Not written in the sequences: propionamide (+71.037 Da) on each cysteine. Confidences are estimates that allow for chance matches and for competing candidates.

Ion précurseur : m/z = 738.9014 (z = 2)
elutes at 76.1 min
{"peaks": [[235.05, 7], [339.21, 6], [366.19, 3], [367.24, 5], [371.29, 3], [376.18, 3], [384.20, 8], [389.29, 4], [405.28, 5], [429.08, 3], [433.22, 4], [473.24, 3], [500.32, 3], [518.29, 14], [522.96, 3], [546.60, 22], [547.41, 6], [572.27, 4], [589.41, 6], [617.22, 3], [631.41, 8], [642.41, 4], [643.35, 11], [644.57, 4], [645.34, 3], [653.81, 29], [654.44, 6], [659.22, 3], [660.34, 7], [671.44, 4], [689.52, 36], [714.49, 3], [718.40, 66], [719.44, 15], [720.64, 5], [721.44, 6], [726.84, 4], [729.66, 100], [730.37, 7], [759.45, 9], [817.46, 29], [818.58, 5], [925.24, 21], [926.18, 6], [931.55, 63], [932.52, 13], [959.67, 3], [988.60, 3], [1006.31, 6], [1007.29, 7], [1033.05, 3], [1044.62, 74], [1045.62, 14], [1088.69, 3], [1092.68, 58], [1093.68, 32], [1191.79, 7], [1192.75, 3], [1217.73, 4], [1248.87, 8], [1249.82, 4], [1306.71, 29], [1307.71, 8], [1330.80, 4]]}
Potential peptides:
#1 VAN[Deamidated]FLNVSLEELK [98%]
Error: +0.7 ppm
Matched intensity: 68%
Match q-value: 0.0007
From protein: Oxidative stress glutamate synthase (CD630_08280, Q18A21)
Taxon: Clostridioides difficile
Neutral mass: 1475.788 Da
Order not fixed by the main ion series: none
Matched peaks: [(389.29, "y3"), (518.29, "y4"), (631.41, "y5"), (718.40, "y6"), (817.46, "y7"), (931.55, "y8"), (1044.62, "y9"), (522.96, "y9^2"), (1191.79, "y10"), (1306.71, "y11"), (653.81, "y11^2"), (689.52, "y12^2"), (433.22, "b4"), (660.34, "b6"), (759.45, "b7"), (959.67, "b9"), (1088.69, "b10"), (1217.73, "b11"), (1330.80, "b12"), (371.29, "y3-H2O"), (500.32, "y4-H2O"), (642.41, "b6-H2O"), (643.35, "b6-NH3"), (405.28, "a4"), (729.66, "prec-H2O^2"), (719.44, "y6 13C"), (818.58, "y7 13C"), (932.52, "y8 13C"), (1045.62, "y9 13C"), (1192.75, "y10 13C"), (1307.71, "y11 13C")]

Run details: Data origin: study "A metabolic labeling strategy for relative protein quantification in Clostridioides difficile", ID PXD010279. Sample origin: Clostridioides difficile 630. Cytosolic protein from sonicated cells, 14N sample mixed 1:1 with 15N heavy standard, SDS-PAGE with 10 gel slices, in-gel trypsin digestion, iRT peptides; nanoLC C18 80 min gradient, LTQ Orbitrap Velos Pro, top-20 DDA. Recorded for this sample: strain: 630Δerm; material: cells; extract: cytosolic protein fraction; medium: brain heart infusion (BHI) complex medium; time: late exponential phase; internal standard: 15N-labelled cells grown on 15N-CDCM. Proteolysis: trypsin. The measurements used LTQ Orbitrap Velos as the mass spectrometer and CID for fragmentation. Fragment tolerance: 0.5 m/z.